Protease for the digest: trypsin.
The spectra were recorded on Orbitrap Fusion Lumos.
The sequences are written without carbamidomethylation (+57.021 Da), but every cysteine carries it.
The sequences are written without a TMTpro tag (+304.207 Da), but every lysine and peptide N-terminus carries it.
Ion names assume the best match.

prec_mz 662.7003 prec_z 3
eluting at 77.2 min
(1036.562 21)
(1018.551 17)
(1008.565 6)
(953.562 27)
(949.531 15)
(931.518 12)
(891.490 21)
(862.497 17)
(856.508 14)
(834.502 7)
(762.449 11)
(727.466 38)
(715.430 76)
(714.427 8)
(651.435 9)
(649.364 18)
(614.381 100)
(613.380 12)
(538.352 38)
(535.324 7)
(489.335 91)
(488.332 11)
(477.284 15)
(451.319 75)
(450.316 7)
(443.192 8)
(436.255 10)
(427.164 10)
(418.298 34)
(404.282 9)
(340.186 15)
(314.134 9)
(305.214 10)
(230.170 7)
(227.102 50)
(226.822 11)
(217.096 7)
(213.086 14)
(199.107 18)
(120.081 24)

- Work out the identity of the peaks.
  y1 +K 451.32, y2 +S 538.35, y3 +I 651.44, b1 +M 436.26, b2 +V 535.32, b3 +N 649.36, b4 +L 762.45, b5 +E 891.49, internal LEP 340.19, intact tag 305.21

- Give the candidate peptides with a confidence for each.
  MVNLEPDMTISK [near certain, 99%]